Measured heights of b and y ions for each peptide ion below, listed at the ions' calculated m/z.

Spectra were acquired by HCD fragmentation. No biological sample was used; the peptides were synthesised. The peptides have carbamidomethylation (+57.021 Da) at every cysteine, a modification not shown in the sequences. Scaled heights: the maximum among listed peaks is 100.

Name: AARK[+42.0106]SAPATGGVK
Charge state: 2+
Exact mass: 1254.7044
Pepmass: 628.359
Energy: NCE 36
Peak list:
147.113 / 95 y1
246.181 / 25 y2
299.183 / 9 b3
303.203 / 22 y3
360.224 / 38 y4
398.227 / 6 b8^2
461.272 / 21 y5
505.773 / 17 b11^2
556.320 / 7 b5
627.357 / 64 b6
629.362 / 29 y7
787.431 / 9 y9
795.447 / 27 b8
896.495 / 24 b9
953.516 / 16 b10
957.536 / 16 y10
1010.538 / 100 b11
1109.606 / 38 b12

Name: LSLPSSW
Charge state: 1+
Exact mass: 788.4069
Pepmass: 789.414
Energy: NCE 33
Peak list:
201.123 / 5 b2
205.097 / 16 y1
292.129 / 35 y2
379.161 / 9 y3
476.214 / 100 y4
589.298 / 12 y5

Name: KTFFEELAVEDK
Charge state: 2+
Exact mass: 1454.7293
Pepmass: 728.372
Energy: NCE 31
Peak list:
147.113 / 49 y1
230.150 / 35 b2
262.140 / 90 y2
377.218 / 14 b3
391.182 / 47 y3
448.232 / 4 b7^2
483.750 / 6 b8^2
490.251 / 39 y4
524.287 / 12 b4
561.288 / 39 y5
674.372 / 37 y6
782.372 / 16 b6
803.415 / 47 y7
895.456 / 27 b7
932.457 / 65 y8
966.493 / 47 b8
1065.562 / 31 b9
1079.526 / 88 y9
1194.604 / 24 b10
1226.594 / 100 y10
1309.631 / 29 b11
1327.642 / 98 y11

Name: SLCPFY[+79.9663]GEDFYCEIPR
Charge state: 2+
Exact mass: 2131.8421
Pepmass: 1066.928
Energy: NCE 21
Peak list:
272.172 / 16 y2
361.154 / 10 b3
385.256 / 3 y3
674.329 / 7 y5
837.392 / 5 y6
848.305 / 7 b6
886.855 / 100 y13^2
966.870 / 58 y14^2
984.461 / 3 y7
1034.369 / 2 b8
1099.488 / 4 y8
1149.396 / 3 b9
1285.552 / 12 y10
1296.464 / 3 b10
1459.528 / 3 b11
1528.581 / 2 y11
1772.703 / 8 y13
1861.685 / 2 b14

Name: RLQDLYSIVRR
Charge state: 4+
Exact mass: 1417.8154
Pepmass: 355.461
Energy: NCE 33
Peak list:
175.119 / 50 y1
199.629 / 4 b3^2
215.648 / 3 y3^2
270.192 / 54 b2
315.706 / 53 y5^2
331.220 / 3 y2
397.238 / 100 y6^2
398.251 / 22 b3
430.288 / 8 y3
453.780 / 19 y7^2
495.274 / 3 b8^2
511.293 / 11 y8^2
513.278 / 83 b4
543.373 / 5 y4
626.362 / 4 b5
630.405 / 10 y5

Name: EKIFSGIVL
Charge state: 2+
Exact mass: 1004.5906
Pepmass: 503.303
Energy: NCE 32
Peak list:
132.102 / 100 y1
231.170 / 89 y2
258.145 / 31 b2
371.229 / 26 b3
518.297 / 31 b4
662.351 / 54 b6
775.435 / 88 b7
874.503 / 26 b8

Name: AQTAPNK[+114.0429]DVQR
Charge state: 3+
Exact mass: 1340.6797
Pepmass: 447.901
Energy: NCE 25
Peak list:
175.119 / 3 y1
200.103 / 17 b2
301.151 / 3 b3
303.178 / 6 y2
380.209 / 4 y5^2
402.246 / 8 y3
437.230 / 2 y6^2
485.757 / 100 y7^2
517.273 / 14 y4
521.275 / 14 y8^2
571.799 / 22 y9^2
759.411 / 2 y5
873.454 / 2 y6
970.506 / 8 y7

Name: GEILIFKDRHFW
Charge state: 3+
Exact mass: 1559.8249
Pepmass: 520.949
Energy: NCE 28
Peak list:
187.071 / 83 b2
205.097 / 13 y1
300.155 / 34 b3
323.166 / 3 y4^2
352.166 / 16 y2
413.239 / 6 b4
444.727 / 7 y6^2
458.761 / 3 b8^2
489.224 / 2 y3
518.262 / 38 y7^2
574.804 / 68 y8^2
605.341 / 3 b10^2
631.346 / 100 y9^2
645.326 / 3 y4
678.875 / 6 b11^2
687.888 / 92 y10^2
760.353 / 4 y5
888.448 / 4 y6
1035.516 / 8 y7
1148.600 / 2 y8